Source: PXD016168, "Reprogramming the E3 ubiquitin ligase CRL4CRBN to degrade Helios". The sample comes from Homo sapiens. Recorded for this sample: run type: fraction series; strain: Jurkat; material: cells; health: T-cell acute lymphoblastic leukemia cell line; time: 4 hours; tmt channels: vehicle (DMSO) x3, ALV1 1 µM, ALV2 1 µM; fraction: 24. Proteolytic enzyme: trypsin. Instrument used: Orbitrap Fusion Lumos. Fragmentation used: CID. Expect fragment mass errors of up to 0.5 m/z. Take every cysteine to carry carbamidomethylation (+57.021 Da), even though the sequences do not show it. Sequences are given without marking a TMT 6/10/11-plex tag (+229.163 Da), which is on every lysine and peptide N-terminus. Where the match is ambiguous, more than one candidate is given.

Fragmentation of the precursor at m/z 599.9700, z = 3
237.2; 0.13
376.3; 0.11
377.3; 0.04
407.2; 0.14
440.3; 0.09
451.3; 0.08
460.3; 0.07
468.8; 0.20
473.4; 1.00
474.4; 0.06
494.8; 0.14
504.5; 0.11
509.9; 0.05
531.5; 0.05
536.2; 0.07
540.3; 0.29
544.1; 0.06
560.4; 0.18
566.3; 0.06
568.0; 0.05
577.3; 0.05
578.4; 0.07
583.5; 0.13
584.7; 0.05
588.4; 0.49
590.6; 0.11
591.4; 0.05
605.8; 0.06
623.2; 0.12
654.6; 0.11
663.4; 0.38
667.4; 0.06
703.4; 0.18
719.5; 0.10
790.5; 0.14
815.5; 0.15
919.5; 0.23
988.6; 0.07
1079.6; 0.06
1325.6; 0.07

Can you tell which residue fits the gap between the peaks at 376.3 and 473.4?
The spacing of 97.1 matches proline (P), whose residue mass is 97.1.

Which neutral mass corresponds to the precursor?
Neutral mass = 3 × (m/z − 1.00728) = 1796.888 Da.

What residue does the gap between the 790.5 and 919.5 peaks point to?
Taking the difference yields 129.0, in agreement with glutamate (E), residue mass 129.0.

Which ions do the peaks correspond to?
| m/z | ion |
|---|---|
| 237.2 | y2 2+ |
| 376.3 | y1 |
| 377.3 | b1 |
| 440.3 | y5 2+ |
| 451.3 | b6-H2O 2+ |
| 460.3 | b6 2+ |
| 473.4 | y2 |
| 474.4 | y2 iso1 |
| 531.5 | b7-H2O 2+ |
| 540.3 | b7 2+ |
| 588.4 | y3 |
| 605.8 | b8 2+ |
| 654.6 | b9-H2O 2+ |
| 663.4 | b9 2+ |
| 703.4 | b4 |
| 719.5 | y4 |
| 790.5 | b5 |
| 919.5 | b6 |
| 1079.6 | b7 |
| 1325.6 | b9 |

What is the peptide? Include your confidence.
M(ox)VNLSECMDPK
Estimated confidence: very high, 99%

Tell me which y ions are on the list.
y1, y2, y3, y4 and y5.

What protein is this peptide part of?
Ubiquitin-like modifier-activating enzyme ATG7 (ATG7, O95352), residues 316 to 326.

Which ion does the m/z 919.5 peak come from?
The peak at m/z 919.5 belongs to b6, i.e. the first 6 residues (MVNLSE), charge 1+.

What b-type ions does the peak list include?
b1, b4, b5, b6, b7, b8 and b9.